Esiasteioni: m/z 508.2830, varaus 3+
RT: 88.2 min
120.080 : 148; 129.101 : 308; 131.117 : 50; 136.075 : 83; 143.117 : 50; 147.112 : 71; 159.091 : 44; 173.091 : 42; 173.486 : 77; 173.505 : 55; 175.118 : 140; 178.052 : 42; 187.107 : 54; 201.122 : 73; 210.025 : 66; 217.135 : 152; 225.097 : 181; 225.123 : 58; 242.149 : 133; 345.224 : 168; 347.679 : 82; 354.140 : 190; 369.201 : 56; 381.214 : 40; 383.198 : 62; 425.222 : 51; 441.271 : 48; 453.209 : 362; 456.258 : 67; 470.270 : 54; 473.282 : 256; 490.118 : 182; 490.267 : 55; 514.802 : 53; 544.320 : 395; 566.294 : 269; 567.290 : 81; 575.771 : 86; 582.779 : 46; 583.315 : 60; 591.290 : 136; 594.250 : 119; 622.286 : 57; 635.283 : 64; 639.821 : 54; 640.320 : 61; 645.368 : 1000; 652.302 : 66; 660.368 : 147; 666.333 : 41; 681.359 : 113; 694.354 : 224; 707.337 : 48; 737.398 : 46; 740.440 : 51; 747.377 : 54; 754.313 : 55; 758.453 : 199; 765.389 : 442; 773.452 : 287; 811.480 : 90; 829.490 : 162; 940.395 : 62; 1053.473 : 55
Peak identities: internal TA at 173.091, y1 at 175.118, b2 at 225.097, internal IQ at 242.149, y3 at 345.224, b6++ at 347.679, b3 at 354.140, b7++ at 383.198, b4 at 453.209, y4-NH3 at 456.258, y9-H2O++ at 470.270, y4 at 473.282, b9++ at 490.267, y5 at 544.320, b5 at 566.294, y6 at 645.368, b6 at 694.354, a7 at 737.398, y7-H2O at 740.440, b7-H2O at 747.377, y7 at 758.453, b7 at 765.389, y8-H2O at 811.480, y8 at 829.490
First choice: SHEVIQALTAQGIR, probability 0.99
Theoretical neutral mass: 1521.8263 Da; Mass error: +0.5 ppm; Intensity explained: 58%; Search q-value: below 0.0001; Protein: N-acetylglucosamine-6-phosphate deacetylase (Amdhd2, Q8JZV7); Residues: 193-206; Protein's organism: Mus musculus; Measured neutral mass: 1521.827 Da; Residues whose order the peaks leave open: S1-H2, G12-I13

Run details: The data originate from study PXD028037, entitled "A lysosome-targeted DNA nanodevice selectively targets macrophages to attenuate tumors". The sample originates from Mus musculus. Proteins were cut into peptides with trypsin. Tandem mass spectra were obtained on Orbitrap Fusion Lumos by means of HCD fragmentation.